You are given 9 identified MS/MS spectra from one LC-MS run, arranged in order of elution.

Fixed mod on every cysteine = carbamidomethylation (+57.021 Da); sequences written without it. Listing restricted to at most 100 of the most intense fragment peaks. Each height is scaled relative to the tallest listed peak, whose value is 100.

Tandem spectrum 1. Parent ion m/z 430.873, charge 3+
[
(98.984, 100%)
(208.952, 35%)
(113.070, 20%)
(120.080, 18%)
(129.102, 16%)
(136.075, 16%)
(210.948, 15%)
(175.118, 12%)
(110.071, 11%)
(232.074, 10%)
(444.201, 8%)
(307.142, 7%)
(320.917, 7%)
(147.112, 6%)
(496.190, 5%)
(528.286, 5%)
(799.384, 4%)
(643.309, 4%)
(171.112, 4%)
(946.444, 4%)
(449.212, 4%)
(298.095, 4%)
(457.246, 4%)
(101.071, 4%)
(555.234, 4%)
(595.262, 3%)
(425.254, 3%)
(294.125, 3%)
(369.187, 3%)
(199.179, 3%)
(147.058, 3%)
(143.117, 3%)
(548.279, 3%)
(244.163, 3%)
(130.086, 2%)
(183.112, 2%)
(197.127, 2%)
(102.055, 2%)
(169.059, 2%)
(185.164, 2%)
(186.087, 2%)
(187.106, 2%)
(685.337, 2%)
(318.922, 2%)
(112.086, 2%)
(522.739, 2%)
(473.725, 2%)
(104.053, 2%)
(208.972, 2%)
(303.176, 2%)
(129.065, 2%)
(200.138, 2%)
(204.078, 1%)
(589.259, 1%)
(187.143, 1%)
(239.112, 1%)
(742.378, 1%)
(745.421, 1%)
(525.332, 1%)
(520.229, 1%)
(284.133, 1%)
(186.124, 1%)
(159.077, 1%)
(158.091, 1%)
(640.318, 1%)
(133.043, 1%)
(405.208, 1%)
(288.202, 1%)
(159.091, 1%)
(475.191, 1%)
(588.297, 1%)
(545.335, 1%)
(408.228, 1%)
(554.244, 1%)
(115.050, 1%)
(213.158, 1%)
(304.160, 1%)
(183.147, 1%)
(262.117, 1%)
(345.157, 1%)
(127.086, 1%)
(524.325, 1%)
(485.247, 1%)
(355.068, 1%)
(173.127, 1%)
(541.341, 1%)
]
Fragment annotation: 147.112: y1; 307.142: y2; 444.201: y3; 685.337: y5; 799.384: y6; 946.444: y7; 473.725: y7++; 345.157: b3; 130.086: y1-NH3; 554.244: y4-H2O; 555.234: y4-NH3; 129.102: a1; 186.124: a2; 101.071: immonium Q; 104.053: immonium M; 110.071: immonium H; 120.080: immonium F; 133.043: immonium C(cam)
Top hit: (carb)-LGMFNIQHCK
Assignment confidence: confident

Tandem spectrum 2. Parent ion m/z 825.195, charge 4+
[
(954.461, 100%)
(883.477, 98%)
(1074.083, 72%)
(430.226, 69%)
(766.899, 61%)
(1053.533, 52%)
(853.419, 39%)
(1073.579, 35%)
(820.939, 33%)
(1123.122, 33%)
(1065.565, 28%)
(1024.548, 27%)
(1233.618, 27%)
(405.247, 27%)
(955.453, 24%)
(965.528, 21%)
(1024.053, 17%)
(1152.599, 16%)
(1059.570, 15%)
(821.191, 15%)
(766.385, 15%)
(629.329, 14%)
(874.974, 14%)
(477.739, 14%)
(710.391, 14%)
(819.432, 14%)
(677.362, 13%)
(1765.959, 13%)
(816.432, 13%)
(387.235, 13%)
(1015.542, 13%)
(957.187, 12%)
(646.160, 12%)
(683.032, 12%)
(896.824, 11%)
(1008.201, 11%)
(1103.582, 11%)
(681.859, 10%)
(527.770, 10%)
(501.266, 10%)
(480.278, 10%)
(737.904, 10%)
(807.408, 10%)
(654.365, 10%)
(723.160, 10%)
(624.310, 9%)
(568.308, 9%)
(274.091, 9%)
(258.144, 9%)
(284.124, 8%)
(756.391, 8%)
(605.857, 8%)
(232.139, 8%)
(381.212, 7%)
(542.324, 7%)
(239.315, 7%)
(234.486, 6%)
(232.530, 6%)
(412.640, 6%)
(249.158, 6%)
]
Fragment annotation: 430.226: y4; 501.266: y5; 629.329: y6; 766.385: y7; 853.419: y8; 954.461: y9; 477.739: y9++; 1053.533: y10; 1152.599: y11; 766.899: y15++; 405.247: b3; 1765.959: b14; 883.477: b14++; 1024.053: b17++; 683.032: b17+++; 1073.579: b18++; 1123.122: b19++; 1008.201: b27+++; 258.144: y2-H2O; 387.235: b3-H2O; 874.974: b14-NH3++; 1015.542: b17-NH3++; 820.939: prec-NH3++++; 284.124: internal PGE; 381.212: internal PPSV; 480.278: internal PPSVV; 568.308: internal YLKY; 821.191: prec-NH3++++ iso1; 1024.548: b17++ iso1; 1074.083: b18++ iso1
Top hit: KYLKYSKNILDRQDPPSVVVTSHQAPGEK
Assignment confidence: fairly confident

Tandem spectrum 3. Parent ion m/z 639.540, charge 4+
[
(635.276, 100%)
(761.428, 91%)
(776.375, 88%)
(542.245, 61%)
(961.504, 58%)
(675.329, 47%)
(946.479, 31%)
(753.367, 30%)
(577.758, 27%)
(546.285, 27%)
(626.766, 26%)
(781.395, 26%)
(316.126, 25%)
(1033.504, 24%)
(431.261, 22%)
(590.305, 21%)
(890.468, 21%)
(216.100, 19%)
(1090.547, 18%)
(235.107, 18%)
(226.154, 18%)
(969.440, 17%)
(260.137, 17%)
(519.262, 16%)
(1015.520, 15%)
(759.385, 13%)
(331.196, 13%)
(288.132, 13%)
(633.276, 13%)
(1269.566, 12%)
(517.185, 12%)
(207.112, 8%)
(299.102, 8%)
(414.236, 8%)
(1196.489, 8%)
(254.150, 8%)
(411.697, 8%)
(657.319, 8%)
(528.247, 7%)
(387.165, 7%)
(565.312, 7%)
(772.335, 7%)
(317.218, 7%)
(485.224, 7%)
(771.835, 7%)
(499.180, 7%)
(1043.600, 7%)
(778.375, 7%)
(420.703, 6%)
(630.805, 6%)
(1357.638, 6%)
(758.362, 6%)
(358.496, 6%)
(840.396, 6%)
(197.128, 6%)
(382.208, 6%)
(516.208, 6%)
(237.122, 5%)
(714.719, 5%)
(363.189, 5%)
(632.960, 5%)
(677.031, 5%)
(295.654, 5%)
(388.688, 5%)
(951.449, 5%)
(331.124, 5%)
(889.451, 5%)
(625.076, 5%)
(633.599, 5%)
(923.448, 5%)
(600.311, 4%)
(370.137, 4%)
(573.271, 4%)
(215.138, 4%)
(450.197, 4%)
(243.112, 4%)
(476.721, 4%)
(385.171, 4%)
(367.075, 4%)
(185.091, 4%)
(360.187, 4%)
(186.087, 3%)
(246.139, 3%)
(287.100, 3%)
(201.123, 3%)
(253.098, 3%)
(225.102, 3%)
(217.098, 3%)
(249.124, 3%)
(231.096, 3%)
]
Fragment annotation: 317.218: y3; 431.261: y4; 546.285: y5; 675.329: y6; 776.375: y7; 388.688: y7++; 889.451: y8; 946.479: y9; 1033.504: y10; 414.236: y4-NH3; 657.319: y6-H2O; 758.362: y7-H2O; 1015.520: y10-H2O; 1196.489: b22-NH3++; 635.276: prec-NH3++++; 287.100: internal DNG; 331.124: internal SEN
Top hit: (ac)-M(ox)GIQHAYSENADFSGLTEDNGLK
Assignment confidence: fairly confident

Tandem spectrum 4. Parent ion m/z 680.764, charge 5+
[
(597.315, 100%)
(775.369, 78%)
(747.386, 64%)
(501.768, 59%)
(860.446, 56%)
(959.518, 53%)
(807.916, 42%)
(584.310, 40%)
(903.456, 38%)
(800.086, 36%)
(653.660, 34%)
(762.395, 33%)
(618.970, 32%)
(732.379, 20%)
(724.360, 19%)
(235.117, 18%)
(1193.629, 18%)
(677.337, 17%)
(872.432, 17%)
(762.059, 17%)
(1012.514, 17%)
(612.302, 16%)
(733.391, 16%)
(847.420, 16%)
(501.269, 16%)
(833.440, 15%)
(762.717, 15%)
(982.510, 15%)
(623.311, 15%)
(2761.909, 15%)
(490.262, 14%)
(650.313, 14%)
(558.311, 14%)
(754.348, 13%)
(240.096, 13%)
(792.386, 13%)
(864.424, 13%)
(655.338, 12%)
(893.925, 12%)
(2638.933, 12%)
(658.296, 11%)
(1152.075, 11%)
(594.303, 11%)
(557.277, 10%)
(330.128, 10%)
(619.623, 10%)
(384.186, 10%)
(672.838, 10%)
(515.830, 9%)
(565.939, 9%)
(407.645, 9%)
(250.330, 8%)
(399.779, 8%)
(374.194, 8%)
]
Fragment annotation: 490.262: y4; 732.379: y6; 860.446: y7; 959.518: y8; 1193.629: y10; 597.315: y10++; 724.360: y19+++; 762.059: y20+++; 612.302: b6; 775.369: b7; 903.456: b8; 501.768: b9++; 558.311: b10++; 584.310: b16+++; 982.510: b18++; 655.338: b18+++; 594.303: b6-H2O; 235.117: internal PH; 762.395: y20+++ iso1
Top hit: SPRPSSYKVILGAHQEVNLEPHVQEIEVSR isolated at M+1
Assignment confidence: fairly confident

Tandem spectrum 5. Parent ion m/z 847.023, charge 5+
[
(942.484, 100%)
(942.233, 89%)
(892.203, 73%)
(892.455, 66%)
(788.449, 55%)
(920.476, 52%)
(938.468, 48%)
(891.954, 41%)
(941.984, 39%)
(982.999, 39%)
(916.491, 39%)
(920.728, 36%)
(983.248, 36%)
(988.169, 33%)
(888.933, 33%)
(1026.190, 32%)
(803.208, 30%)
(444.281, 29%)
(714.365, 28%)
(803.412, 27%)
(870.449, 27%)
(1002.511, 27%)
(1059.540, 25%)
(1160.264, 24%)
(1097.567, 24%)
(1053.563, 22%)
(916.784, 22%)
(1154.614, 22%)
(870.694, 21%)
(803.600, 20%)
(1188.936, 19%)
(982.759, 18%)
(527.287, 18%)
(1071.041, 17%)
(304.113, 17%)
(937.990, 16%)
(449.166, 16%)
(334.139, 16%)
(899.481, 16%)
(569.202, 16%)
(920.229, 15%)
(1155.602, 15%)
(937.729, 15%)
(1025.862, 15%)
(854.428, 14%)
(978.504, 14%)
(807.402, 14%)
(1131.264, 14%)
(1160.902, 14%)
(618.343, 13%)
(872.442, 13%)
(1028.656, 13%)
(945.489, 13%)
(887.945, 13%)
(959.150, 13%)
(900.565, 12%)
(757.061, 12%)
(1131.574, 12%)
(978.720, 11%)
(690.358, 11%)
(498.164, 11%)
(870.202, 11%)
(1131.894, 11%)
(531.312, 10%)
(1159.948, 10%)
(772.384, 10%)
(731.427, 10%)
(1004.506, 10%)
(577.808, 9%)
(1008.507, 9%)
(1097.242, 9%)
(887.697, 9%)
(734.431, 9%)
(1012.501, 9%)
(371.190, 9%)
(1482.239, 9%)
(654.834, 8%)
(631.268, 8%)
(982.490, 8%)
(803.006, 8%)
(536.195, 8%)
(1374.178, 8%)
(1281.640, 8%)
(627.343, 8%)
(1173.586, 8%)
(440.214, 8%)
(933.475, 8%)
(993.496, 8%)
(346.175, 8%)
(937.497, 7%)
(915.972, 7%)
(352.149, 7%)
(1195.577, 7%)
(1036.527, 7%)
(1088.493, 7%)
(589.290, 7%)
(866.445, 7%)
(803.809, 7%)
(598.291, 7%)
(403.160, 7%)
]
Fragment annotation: 444.281: y4; 531.312: y5; 618.343: y6; 731.427: y7; 788.449: y8; 1053.563: y10; 527.287: y10++; 1154.614: y11; 577.808: y11++; 627.343: y12++; 807.402: y15++; 888.933: y16++; 938.468: y17++; 1002.511: y18++; 1071.041: y19++; 714.365: y19+++; 757.061: y20+++; 854.428: y22+++; 1374.178: y24++; 959.150: y25+++; 988.169: y26+++; 1025.862: y27+++; 1059.540: y28+++; 1097.242: y29+++; 1188.936: y32+++; 304.113: b3; 899.481: y9-NH3; 1036.527: y10-NH3; 993.496: y18-H2O++; 449.166: b4-H2O; 536.195: b5-H2O; 334.139: internal STY-H2O; 352.149: internal STY; 371.190: internal SSPV; 1026.190: y27+++ iso1
Top hit: DSTYSLSSTLTLSKADYEKHKVYACEVTHQGLSSPVTK
Assignment confidence: confident

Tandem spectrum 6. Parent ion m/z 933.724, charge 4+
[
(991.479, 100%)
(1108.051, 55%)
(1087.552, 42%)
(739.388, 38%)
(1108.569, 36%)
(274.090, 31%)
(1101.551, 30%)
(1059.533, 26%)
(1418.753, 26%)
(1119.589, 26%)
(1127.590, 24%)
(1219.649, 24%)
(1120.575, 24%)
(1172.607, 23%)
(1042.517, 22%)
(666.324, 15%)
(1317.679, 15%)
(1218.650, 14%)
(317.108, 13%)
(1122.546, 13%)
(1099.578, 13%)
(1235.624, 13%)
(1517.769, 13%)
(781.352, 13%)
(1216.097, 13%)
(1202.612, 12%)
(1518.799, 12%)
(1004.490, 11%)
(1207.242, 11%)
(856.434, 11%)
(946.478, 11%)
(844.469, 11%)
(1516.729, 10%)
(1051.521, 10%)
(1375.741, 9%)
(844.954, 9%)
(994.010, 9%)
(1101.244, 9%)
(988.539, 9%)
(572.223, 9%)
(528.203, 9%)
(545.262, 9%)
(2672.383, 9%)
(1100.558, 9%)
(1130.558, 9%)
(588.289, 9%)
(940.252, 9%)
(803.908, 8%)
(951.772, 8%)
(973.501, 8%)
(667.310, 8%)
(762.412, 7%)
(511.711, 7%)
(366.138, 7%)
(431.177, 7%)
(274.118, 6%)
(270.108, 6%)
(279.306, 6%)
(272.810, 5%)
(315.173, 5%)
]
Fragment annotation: 666.324: y5; 781.352: y6; 991.479: y8; 1119.589: y9; 1218.650: y10; 1418.753: y12; 844.469: y15++; 1108.051: y20++; 1216.097: y22++; 2672.383: y24; 1101.244: y30+++; 1059.533: b11; 1172.607: b12; 1516.729: b15; 946.478: b28+++; 1101.551: y9-H2O; 994.010: y18-NH3++; 1099.578: y20-NH3++; 667.310: b8-H2O; 270.108: internal GDP; 317.108: internal SND; 528.203: internal PNSND; 1219.649: y10 iso1
Top hit: ISGGDPTGRFAIQTDPNSNDGLVTVVKPIDFETNR isolated at M+1
Assignment confidence: fairly confident

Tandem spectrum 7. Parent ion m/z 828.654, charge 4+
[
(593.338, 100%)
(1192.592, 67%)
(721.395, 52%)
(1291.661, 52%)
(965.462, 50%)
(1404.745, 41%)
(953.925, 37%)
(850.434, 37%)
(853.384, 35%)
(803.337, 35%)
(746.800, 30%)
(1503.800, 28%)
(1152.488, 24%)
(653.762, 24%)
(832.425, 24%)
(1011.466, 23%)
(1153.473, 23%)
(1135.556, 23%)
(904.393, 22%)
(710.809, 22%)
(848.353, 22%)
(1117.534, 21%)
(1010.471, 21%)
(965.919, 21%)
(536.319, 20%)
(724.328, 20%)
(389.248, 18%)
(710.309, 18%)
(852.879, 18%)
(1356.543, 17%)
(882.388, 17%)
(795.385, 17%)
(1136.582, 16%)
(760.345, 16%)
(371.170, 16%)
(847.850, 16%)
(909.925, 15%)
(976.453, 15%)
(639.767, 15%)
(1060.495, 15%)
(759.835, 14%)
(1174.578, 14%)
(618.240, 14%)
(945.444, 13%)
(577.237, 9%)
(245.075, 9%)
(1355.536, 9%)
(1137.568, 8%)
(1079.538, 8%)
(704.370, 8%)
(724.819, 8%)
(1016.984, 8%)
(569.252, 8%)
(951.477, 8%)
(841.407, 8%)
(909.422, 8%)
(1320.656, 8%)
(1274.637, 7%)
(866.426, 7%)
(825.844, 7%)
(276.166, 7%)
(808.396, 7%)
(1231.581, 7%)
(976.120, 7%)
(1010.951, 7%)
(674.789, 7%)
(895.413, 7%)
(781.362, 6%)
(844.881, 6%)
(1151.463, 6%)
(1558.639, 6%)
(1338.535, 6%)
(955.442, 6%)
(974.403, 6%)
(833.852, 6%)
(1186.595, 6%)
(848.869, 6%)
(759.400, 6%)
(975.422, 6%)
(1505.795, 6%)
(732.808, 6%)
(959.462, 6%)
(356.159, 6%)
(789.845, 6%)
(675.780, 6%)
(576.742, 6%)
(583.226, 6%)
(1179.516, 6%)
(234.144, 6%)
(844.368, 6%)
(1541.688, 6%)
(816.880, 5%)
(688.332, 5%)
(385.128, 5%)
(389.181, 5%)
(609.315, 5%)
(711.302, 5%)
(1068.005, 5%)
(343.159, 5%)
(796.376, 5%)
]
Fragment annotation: 276.166: y2; 389.248: y3; 536.319: y4; 593.338: y5; 721.395: y6; 850.434: y7; 965.462: y8; 1192.592: y11; 1291.661: y12; 1404.745: y13; 1503.800: y14; 389.181: b3; 847.850: b16++; 904.393: b17++; 953.925: b18++; 1010.471: b19++; 704.370: y6-NH3; 832.425: y7-H2O; 1174.578: y11-H2O; 1274.637: y12-NH3; 371.170: b3-H2O; 245.075: internal DE; 343.159: internal GGLD; 848.353: b16++ iso1
Top hit: TTWAAAQDHCADASAHLVIVGGLDEQGFLTR isolated at M+1
Assignment confidence: fairly confident

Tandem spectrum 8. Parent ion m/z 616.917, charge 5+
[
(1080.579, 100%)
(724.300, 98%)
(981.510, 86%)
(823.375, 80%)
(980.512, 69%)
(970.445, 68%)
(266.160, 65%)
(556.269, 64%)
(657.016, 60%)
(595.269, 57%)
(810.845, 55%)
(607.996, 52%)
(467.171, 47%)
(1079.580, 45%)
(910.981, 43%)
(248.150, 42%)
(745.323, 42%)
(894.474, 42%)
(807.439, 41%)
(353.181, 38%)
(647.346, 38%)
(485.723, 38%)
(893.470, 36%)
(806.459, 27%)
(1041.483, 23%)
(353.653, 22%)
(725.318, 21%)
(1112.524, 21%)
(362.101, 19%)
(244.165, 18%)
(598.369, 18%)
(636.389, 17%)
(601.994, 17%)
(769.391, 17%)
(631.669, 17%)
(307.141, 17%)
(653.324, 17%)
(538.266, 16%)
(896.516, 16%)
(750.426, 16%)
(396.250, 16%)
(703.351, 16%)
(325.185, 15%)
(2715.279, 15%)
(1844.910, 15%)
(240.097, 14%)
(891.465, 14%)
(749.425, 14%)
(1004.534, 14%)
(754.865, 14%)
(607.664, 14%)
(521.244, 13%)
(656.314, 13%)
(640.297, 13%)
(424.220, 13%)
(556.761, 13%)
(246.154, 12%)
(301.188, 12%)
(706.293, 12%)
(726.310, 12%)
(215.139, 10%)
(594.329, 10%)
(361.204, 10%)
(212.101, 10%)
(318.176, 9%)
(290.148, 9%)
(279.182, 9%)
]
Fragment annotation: 307.141: y2; 467.171: y3; 595.269: y4; 724.300: y5; 823.375: y6; 970.445: y7; 485.723: y7++; 1041.483: y8; 521.244: y8++; 1112.524: y9; 556.761: y9++; 745.323: y12++; 810.845: y13++; 640.297: y16+++; 981.510: y25+++; 266.160: b2; 246.154: b4++; 396.250: b7++; 910.981: b16++; 607.664: b16+++; 706.293: y5-H2O; 353.653: y5-H2O++; 248.150: b2-H2O; 636.389: b11-H2O++; 290.148: internal FAA; 301.188: internal KAT; 362.101: internal MDD; 607.996: b16+++ iso1
Top hit: HKPKATKEQLKAVMDDFAAFVEKCCK isolated at M+1
Assignment confidence: fairly confident
Probably co-isolated: EQLANPIVSSGNSLFLR, charge 3, m/z 615.67; its peaks: 556.269: b5; 653.324: b6; 749.425: y6; 980.512: y9; 1079.580: y10

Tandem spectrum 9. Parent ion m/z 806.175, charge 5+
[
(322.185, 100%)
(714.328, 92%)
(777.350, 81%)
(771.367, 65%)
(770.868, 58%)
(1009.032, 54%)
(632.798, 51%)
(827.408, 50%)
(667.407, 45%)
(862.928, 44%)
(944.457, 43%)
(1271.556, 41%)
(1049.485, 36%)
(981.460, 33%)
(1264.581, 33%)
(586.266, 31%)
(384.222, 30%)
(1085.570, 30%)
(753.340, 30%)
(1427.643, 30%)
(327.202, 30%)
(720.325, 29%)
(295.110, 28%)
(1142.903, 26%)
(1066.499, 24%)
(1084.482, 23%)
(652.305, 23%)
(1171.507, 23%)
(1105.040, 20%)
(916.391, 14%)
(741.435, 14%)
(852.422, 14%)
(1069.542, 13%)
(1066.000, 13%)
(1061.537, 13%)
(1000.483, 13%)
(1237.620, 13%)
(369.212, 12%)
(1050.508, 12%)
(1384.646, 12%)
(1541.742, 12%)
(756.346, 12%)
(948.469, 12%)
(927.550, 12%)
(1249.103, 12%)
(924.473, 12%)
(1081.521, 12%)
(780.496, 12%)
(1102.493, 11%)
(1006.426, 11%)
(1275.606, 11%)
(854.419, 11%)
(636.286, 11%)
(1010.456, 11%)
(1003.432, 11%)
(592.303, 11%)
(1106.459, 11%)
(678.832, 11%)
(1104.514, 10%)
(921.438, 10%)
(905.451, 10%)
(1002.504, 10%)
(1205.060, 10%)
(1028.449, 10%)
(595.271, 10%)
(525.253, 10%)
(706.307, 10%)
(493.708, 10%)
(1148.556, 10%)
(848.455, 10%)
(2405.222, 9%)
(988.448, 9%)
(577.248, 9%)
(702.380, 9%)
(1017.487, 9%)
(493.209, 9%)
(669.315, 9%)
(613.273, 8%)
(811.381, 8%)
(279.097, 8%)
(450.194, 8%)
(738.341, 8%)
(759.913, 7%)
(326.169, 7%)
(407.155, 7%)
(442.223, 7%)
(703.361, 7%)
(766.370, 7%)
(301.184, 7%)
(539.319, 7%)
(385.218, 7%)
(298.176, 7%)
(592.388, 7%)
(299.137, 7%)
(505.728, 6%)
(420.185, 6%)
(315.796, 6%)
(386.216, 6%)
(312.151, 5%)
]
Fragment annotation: 322.185: y2; 720.325: y6; 777.350: y7; 905.451: y8; 1049.485: y10; 525.253: y10++; 1264.581: y12; 632.798: y12++; 1427.643: y13; 714.328: y13++; 770.868: y14++; 827.408: y15++; 862.928: y16++; 944.457: y17++; 1066.000: y19++; 1205.060: y21++; 753.340: b7; 916.391: b8; 1003.432: b9; 1102.493: b10; 595.271: b11++; 420.185: y3-NH3; 854.419: y16-NH3++; 493.209: b9-H2O++; 1084.482: b10-H2O; 1171.507: b11-H2O; 586.266: b11-H2O++; 279.097: internal DY; 407.155: internal YDQ; 493.708: b9-H2O++ iso1; 771.367: y14++ iso1; 1066.499: y19++ iso1
Top hit: SPHWGSTYSVSVVETDYDQYALLYSQGSKGPGEDFR isolated at M+1
Assignment confidence: fairly confident

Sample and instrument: The sample comes from Homo sapiens. Sample details: material: urine; method: MStern blot, Q Exactive, 75 min gradient, DDA. Protease used: trypsin. The spectra were recorded with HCD fragmentation.